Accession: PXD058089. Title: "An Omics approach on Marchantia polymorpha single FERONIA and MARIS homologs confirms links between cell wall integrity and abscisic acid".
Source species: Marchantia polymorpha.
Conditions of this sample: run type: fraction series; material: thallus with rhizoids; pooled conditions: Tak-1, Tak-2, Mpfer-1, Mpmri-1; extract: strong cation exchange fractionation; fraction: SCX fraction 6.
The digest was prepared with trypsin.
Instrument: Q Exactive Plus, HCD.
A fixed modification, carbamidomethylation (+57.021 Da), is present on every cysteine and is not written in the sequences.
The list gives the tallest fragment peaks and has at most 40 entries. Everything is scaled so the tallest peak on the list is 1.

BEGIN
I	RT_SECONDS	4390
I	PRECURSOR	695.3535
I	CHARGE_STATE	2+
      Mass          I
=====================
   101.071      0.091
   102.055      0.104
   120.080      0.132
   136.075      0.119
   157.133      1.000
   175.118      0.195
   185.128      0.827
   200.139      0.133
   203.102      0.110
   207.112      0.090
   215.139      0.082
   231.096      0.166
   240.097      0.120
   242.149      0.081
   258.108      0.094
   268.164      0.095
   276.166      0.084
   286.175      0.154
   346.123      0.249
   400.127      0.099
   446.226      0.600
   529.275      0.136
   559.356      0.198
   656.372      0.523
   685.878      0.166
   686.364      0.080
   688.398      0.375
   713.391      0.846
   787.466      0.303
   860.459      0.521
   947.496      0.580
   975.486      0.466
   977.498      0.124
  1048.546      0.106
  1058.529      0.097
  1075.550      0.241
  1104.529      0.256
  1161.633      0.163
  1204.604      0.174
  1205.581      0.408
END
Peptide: ALTEDFGPLPSSR (prob. 0.99)
Modifications: none | Elemental formula: C61H96N16O21 | Error: -0.8 ppm | Matched intensity: 59% | Bond coverage: 7 of 12 | From protein: Ubiquinone biosynthesis monooxygenase COQ6, mitochondrial (COQ6, A0A176VVT1) | Taxon: Marchantia polymorpha | Measured neutral mass: 1388.692 Da
Fragment ions:
  175.118 y1
  656.372 y6
  713.391 y7
  860.459 y8
  975.486 y9
  1104.529 y10
  1205.581 y11
  185.128 b2
  286.175 b3
  268.164 b3-H2O
  157.133 a2
  203.102 internal TE-CO
  215.139 internal LT
  231.096 internal TE
  346.123 internal TED
  102.055 immonium E
  120.080 immonium F